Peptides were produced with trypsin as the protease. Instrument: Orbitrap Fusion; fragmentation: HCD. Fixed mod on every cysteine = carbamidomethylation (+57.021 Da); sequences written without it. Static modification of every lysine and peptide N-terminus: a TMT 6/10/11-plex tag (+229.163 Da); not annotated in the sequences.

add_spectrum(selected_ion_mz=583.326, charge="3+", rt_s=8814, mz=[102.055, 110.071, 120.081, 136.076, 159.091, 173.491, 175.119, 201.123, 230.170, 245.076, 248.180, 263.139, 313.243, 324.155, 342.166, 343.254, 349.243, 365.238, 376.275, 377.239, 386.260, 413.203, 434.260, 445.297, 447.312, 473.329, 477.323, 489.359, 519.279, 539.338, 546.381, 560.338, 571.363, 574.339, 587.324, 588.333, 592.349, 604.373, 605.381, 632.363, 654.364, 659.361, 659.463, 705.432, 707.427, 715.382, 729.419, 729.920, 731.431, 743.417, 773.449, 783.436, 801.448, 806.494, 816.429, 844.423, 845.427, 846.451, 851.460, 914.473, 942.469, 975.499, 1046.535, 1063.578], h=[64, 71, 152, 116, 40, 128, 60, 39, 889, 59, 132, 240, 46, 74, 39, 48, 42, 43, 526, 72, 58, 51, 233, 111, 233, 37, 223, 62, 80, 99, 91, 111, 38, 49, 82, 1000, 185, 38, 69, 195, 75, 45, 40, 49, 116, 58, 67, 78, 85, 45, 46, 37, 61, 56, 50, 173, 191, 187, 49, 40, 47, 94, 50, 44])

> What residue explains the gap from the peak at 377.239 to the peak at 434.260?
Difference 57.021, in line with glycine (G) (residue mass 57.021).

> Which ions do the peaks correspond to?
imm F = 120.081, cleaved tag = 230.170, y2 = 263.139, a1 = 349.243, b1 = 377.239, b2 = 434.260, a4 = 560.338, b4 = 588.333, y4 = 707.427, b10++ = 743.417, b11-NH3++ = 783.436, internal PCVSK = 801.448, y5 = 806.494, a7 = 914.473, b7 = 942.469, y7 = 1063.578

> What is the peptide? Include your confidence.
FGPGPPCVSKPF (0.99)

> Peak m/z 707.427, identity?
mz=707.427; ion=y4; description=the last 4 residues (SKPF), charge 1+

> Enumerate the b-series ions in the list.
b1, b2, b4, b7 and b10.

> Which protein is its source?
Titin (A0A480SN35), residues 9658 to 9669 (other genes whose proteins hold it: 18).

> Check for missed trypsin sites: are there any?
No site was missed.